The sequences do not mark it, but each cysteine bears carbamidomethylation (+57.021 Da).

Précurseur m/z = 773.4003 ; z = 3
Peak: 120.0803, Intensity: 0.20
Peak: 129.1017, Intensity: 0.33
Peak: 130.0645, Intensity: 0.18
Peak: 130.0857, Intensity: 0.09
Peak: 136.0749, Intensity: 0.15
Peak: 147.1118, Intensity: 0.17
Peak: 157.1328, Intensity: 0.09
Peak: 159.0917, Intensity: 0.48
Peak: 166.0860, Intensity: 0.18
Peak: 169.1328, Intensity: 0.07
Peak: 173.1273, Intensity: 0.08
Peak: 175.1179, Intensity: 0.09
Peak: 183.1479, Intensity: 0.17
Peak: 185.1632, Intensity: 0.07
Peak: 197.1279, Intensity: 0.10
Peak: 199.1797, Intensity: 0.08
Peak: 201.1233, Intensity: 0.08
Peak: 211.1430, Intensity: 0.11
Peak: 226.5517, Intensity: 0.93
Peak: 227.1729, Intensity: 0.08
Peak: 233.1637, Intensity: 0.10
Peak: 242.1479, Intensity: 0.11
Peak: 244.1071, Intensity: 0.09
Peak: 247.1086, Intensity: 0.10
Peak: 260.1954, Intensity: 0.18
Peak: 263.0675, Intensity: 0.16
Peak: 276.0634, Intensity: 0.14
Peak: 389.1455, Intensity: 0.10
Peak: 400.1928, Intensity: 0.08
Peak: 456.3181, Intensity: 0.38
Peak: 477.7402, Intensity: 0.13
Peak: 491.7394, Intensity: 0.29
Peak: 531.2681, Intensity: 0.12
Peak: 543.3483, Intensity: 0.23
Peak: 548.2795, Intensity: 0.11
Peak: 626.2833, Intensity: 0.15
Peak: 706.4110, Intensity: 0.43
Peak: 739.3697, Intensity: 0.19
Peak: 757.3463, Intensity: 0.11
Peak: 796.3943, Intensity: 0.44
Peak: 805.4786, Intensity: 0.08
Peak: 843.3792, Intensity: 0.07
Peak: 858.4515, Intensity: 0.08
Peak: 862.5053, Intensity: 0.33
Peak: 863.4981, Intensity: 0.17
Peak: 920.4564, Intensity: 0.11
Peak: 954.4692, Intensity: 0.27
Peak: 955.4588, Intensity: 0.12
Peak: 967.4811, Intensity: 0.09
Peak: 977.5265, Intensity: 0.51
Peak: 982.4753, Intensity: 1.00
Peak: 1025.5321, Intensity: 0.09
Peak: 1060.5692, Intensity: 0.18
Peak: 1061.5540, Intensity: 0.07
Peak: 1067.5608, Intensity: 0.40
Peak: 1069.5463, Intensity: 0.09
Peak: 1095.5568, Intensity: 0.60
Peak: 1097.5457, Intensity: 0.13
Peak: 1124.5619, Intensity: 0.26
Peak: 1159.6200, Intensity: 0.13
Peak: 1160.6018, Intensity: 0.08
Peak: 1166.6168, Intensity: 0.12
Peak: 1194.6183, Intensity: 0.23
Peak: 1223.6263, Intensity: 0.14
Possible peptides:
#1 NERPEIGWIVM[Oxidation]DGVYSPVLK: 0.99
Modifications: oxidation on M11
Calculated monoisotopic mass: 2317.1777 Da
Precursor error: +0.6 ppm
Explained intensity: 65%
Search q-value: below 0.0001
Protein: DNA-directed RNA polymerase subunit alpha (rpoA, H9UD69)
Protein positions: 161-180
Precursor neutral mass: 2317.179 Da
Ions assigned: 129.10 is y1-H2O; 130.09 is y1-NH3; 136.07 is immonium Y; 147.11 is y1; 159.09 is immonium W; 169.13 is internal PV-CO; 197.13 is internal PV; 244.11 is internal GW; 247.11 is internal VM[Oxidation]; 260.20 is y2; 263.07 is internal M[Oxidation]D; 400.19 is b3; 456.32 is y4; 491.74 is b8 2+; 543.35 is y5; 548.28 is b9 2+; 626.28 is b5; 706.41 is y6; 739.37 is b6; 757.35 is b13 2+; 796.39 is b7; 805.48 is y7; 862.51 is y8; 954.47 is a8; 977.53 is y9; 982.48 is b8; 1060.57 is y10-CH4SO; 1067.56 is a9; 1095.56 is b9; 1124.56 is y10; 1194.62 is b10; 1223.63 is y11

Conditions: Sample species: Fervidobacterium pennivorans DSM 9078. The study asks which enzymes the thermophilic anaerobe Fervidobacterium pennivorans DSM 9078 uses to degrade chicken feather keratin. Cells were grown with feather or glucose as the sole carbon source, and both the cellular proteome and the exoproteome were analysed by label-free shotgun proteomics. Cleavage enzyme: trypsin. The peptides were measured on Orbitrap Exploris 480.